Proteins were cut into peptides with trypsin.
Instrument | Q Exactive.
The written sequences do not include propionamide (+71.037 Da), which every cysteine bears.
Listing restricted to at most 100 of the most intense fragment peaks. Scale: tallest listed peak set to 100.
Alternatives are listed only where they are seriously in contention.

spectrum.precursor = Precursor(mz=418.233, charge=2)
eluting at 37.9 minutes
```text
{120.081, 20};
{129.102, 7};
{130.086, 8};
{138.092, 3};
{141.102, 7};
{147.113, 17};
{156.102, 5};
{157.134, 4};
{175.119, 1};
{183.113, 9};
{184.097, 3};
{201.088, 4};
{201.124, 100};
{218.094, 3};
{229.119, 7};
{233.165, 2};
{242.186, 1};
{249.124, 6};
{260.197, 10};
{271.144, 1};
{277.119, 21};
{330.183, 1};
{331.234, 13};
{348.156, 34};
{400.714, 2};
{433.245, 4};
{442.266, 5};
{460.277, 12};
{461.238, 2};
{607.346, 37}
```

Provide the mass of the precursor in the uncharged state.
834.451 Da, calculated as (m/z − 1.00728) × 2.

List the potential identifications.
#1 DLFEAIK [0.99]

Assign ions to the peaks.
| m/z | ion |
|---|---|
| 120.081 | imm. F |
| 129.102 | y1-H2O |
| 130.086 | y1-NH3 |
| 147.113 | y1 |
| 201.088 | EA internal |
| 201.124 | a2 |
| 229.119 | b2 |
| 242.186 | y2-H2O |
| 249.124 | FE-CO internal |
| 260.197 | y2 |
| 277.119 | FE internal |
| 331.234 | y3 |
| 348.156 | FEA internal |
| 442.266 | y4-H2O |
| 460.277 | y4 |
| 461.238 | LFEA internal |
| 607.346 | y5 |

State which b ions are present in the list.
b2.

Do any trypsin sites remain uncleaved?
Missed cleavages: none.

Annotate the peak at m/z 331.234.
Ion y3 is the peak at m/z 331.234: the last 3 residues (AIK), charge 1+.

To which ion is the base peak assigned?
m/z 201.124 corresponds to a2, i.e. the first 2 residues (DL), charge 1+, minus CO.